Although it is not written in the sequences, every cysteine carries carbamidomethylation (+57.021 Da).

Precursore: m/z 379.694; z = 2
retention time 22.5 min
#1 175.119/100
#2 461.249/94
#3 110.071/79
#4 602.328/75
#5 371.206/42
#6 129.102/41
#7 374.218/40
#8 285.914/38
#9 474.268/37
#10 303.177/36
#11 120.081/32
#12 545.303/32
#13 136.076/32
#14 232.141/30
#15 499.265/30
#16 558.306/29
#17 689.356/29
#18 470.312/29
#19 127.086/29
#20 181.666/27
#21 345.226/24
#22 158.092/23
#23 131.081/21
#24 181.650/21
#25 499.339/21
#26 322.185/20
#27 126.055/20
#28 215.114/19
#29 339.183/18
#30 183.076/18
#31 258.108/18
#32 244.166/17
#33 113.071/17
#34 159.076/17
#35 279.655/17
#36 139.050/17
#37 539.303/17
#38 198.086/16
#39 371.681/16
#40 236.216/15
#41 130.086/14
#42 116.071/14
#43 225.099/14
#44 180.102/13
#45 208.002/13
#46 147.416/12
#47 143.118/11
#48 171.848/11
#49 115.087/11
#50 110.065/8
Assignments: {"a1": 116.071, "y1-NH3": 158.092, "y1": 175.119, "b2-H2O": 183.076, "y2-NH3": 215.114, "y2": 232.141, "y6^2": 279.655, "y3": 303.177, "y4": 374.218, "y5": 461.249, "y6": 558.306}
Proposed sequence: [+42.0106]-TGPSAAGR, high
Theoretical neutral mass: 757.3719 Da
Intensity explained: 31%
Bond coverage: 6 of 7
Species: Mycobacterium tuberculosis
Precursor neutral mass: 757.373 Da
Order not shown by the fragments: T1-G2

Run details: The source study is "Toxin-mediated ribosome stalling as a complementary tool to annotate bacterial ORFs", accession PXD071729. Taxonomy: Mycobacterium tuberculosis H37Rv. Protease: trypsin. What were the spectra measured on? Orbitrap Eclipse.